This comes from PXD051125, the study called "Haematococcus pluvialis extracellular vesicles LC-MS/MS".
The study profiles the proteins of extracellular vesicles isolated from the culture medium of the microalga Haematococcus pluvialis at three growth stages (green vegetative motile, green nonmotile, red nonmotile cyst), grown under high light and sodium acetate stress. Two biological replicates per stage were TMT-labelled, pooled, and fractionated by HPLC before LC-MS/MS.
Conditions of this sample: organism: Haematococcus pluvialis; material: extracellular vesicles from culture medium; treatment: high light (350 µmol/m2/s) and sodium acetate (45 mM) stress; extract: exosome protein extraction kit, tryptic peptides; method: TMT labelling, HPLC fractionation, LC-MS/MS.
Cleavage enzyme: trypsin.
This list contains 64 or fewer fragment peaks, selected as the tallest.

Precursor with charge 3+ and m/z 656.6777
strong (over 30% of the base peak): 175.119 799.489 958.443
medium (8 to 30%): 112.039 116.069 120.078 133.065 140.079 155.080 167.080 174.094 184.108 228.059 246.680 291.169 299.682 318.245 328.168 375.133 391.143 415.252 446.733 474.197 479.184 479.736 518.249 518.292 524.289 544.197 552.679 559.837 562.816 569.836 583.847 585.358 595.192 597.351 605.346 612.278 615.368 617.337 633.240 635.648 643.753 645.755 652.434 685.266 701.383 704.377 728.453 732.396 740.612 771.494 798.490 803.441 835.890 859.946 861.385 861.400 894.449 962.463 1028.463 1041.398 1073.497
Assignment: (tmt)-ANVTLAPNPDEVDEVR
P(correct): 99%
Calculated mass: 1967.0163 Da
Error: -2.5 ppm
Share of listed intensity explained: 34%
Bond coverage: 9 of 15
Observed mass: 1967.011 Da
Order not shown by the fragments: A1-N2, V3-T4, P7-N8, D10-E11, D13-V15
Annotation: 175.119 [y1] | 518.249 [y4] | 617.337 [y5] | 861.400 [y7] | 958.443 [y8] | 479.736 [y8++] | 415.252 [b2] | 615.368 [b4] | 728.453 [b5] | 799.489 [b6] | 612.278 [y11-NH3++] | 597.351 [b4-H2O] | 771.494 [a6] | 685.266 [internal PDEVDE]